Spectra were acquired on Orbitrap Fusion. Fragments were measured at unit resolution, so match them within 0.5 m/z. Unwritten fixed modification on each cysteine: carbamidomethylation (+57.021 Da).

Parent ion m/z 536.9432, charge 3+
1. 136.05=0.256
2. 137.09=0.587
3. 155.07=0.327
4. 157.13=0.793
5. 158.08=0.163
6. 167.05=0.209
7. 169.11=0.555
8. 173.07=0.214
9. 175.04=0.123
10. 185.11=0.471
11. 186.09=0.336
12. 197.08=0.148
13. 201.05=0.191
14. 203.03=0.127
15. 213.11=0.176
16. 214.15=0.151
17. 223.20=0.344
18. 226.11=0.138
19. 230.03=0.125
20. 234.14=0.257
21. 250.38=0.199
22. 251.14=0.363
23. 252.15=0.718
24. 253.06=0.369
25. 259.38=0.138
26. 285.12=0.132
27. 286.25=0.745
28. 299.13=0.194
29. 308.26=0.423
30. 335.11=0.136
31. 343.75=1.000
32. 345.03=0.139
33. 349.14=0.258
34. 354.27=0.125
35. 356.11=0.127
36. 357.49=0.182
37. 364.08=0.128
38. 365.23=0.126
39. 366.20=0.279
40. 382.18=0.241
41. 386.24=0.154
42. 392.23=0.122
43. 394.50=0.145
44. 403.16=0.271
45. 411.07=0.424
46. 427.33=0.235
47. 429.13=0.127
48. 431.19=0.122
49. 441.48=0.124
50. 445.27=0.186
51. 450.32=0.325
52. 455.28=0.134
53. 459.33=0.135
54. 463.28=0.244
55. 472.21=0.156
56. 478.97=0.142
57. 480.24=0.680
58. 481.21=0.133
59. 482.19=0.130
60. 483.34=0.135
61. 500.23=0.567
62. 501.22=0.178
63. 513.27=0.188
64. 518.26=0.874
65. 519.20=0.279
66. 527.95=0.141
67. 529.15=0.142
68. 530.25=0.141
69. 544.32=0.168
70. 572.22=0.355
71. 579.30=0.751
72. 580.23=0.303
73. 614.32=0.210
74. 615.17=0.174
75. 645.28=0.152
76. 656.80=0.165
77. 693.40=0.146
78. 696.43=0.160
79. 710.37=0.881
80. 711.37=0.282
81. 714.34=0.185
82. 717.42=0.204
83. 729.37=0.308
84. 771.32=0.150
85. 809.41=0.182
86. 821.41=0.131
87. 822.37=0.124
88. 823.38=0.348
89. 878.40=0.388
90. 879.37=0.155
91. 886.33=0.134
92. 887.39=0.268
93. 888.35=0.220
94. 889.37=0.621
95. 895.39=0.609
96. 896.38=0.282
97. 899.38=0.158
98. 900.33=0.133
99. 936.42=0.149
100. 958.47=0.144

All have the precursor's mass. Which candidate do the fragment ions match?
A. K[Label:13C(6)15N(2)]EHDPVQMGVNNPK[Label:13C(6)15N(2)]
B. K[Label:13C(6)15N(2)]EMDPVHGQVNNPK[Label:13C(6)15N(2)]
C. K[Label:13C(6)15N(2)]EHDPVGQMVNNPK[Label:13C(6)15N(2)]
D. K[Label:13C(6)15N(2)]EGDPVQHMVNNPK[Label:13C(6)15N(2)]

Option: C; peptide: K[Label:13C(6)15N(2)]EHDPVGQMVNNPK[Label:13C(6)15N(2)]. b and y ions with a match: 13 for A, 7 for B, 19 for C and 10 for D.

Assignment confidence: 99%
Fragment ions:
mz,ion
155.07,y1
252.15,y2
366.20,y3
480.24,y4
579.30,y5
710.37,y6
895.39,y8
403.16,b3
518.26,b4
308.26,b5++
714.34,b6
771.32,b7
899.38,b8
450.32,b8++
137.09,y1-H2O
234.14,y2-H2O
500.23,b4-H2O
386.24,b7++ or b3-NH3
481.21,y4 iso1
519.20,b4 iso1
580.23,y5 iso1
711.37,y6 iso1
896.38,y8 iso1